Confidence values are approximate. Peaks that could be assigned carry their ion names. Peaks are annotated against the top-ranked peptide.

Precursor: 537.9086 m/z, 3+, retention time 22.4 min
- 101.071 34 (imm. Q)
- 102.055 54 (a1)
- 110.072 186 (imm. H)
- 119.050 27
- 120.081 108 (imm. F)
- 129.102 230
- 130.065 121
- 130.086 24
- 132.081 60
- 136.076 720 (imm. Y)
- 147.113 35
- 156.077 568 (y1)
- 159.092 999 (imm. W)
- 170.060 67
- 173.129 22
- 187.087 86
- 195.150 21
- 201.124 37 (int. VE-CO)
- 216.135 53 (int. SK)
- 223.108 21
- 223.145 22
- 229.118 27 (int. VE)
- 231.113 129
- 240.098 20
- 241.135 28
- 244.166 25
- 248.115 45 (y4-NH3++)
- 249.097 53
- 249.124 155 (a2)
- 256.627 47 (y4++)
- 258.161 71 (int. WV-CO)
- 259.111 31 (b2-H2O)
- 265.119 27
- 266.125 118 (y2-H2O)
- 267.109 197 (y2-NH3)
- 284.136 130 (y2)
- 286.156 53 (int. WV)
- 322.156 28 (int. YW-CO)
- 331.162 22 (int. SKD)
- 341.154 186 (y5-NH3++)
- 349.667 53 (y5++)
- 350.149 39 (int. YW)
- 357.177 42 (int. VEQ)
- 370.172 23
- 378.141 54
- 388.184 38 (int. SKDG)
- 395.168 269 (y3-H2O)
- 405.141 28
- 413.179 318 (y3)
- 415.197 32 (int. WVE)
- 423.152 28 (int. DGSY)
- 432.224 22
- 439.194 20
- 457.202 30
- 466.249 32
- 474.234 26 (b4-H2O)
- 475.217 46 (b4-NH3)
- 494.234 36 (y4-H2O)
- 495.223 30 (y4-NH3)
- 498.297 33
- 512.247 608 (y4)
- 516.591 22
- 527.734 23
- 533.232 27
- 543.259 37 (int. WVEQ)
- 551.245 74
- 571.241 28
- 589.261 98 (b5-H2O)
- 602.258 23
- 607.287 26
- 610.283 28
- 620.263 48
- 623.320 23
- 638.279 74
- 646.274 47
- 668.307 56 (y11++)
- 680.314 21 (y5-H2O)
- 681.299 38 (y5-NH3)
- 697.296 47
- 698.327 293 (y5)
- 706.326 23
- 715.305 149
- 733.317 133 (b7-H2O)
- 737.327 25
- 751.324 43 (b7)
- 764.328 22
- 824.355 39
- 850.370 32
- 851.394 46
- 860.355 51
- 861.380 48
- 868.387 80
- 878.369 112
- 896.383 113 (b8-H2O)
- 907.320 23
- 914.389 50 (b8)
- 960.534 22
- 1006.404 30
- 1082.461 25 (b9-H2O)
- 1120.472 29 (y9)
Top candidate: EFSKDGSYWVEQH, probability 99%
Theoretical neutral mass: 1610.7001 Da | Backbone bonds with an ion: 8 of 12 | Protein match: Molybdopterin biosynthesis MoaE (moaE, Q6LXW1) | Location: 129-141

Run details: Species in the dataset: Nitratidesulfovibrio vulgaris str. Hildenborough and Methanococcus maripaludis S2. Sample conditions: treatment: monoculture; material: whole cells; medium: CCMA medium, anaerobic, 37 °C; time: stationary phase. Cleavage enzyme: trypsin. Note that the data were acquired on Orbitrap Exploris 480 with HCD fragmentation.